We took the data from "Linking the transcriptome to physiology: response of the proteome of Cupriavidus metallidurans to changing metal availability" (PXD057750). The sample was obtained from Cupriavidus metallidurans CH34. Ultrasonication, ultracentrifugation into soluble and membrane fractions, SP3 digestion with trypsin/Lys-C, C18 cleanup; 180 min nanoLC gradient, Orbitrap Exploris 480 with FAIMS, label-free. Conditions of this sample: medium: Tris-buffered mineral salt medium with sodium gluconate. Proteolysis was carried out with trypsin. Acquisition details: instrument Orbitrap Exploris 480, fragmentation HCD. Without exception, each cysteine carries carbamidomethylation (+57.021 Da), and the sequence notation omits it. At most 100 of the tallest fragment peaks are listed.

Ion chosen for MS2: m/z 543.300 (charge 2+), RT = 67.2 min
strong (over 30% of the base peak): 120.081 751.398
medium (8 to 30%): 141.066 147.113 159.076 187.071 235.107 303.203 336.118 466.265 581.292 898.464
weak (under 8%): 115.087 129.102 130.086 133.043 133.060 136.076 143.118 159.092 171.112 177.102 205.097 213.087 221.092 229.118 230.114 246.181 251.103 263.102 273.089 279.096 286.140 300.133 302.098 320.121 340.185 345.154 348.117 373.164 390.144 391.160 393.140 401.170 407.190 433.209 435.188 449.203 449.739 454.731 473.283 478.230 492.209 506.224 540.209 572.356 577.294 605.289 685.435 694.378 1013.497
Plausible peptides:
  DADVIVAAVGR: probable
Modified residues: none | Bonds covered: 5 of 10 | Precursor neutral mass: 1084.585 Da
Matched peaks:
159.08 a2
187.07 b2
302.10 b3
401.17 b4
473.28 y5
572.36 y6
685.44 y7
Looks chimeric with: ADFGIDYGVK [z=2] - y1 147.11, y2 246.18, y3 303.20, b4 391.16, y4 466.27, y5 581.29, y6 694.38, y7 751.40, y8 898.46, y9 1013.50